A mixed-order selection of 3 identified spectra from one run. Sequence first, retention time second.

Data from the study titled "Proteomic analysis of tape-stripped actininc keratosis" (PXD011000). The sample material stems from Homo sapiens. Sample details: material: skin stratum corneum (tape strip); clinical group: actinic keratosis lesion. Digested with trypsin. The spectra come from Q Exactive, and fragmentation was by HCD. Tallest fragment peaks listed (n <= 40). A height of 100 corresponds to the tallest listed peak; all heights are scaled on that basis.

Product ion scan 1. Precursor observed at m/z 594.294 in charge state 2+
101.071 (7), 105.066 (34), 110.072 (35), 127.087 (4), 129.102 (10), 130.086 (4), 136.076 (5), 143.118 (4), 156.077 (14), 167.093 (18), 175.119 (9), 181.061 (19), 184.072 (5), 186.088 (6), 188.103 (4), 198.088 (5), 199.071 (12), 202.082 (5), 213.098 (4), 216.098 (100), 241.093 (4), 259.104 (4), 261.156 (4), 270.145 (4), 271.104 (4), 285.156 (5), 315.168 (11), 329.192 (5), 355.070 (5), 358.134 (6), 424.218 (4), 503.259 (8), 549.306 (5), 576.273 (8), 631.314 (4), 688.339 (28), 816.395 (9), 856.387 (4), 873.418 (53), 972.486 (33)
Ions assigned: immonium Q 101.071; y1 175.119; GQ internal 186.088; a2 188.103; b2-H2O 198.088; b2-NH3 199.071; b2 216.098; QVG internal 285.156; b3 315.168; y3 329.192; y5 503.259; y6 631.314; y7 688.339; y8 816.395; y9-NH3 856.387; y9 873.418; y10 972.486
Assignment: SQVGQGQSSGPR
Estimated probability: 99%
Not ruled out: none in contention
RT: 34.6 min

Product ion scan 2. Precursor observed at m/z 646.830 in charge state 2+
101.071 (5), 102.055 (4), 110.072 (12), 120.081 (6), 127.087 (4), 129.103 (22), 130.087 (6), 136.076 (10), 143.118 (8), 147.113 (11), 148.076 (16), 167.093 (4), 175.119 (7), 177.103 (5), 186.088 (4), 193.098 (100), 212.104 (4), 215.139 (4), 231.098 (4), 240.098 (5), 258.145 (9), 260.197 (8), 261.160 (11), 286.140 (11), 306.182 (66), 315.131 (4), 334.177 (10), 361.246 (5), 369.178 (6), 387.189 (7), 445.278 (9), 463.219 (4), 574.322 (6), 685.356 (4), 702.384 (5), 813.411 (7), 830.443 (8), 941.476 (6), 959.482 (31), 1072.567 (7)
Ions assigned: immonium Q 101.071; immonium E 102.055; y1-H2O 129.103; y1-NH3 130.087; immonium Y 136.076; y1 147.113; GQ internal 186.088; a1 193.098; y2 260.197; a2 306.182; QEG internal 315.131; b2 334.177; y4 445.278; b3 463.219; y5 574.322; y6-NH3 685.356; y6 702.384; y7-NH3 813.411; y7 830.443; y8-H2O 941.476; y8 959.482; y9 1072.567
Assignment: (+57.02)-YLEQQEGQLK
Estimated probability: 85%
Not ruled out: none of these (15%)
RT: 60.9 min

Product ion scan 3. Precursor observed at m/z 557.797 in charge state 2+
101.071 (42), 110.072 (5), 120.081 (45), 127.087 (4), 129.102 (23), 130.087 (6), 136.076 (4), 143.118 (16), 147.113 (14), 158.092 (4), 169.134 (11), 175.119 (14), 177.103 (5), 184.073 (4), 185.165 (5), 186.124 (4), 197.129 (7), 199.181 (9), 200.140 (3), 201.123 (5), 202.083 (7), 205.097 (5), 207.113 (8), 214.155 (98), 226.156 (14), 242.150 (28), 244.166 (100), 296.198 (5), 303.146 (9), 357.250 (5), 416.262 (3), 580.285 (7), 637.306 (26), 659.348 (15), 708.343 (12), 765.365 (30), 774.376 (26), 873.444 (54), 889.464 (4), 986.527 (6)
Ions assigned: a1 101.071; y1-NH3 158.092; y1 175.119; a2 214.155; b2 242.150; y3 416.262; y5 659.348; y6 774.376; y7 873.444; y8 986.527
Assignment: (+57.02)-ALVDNEQLR
Estimated probability: 85%
Not ruled out: none of these (15%)
RT: 65.7 min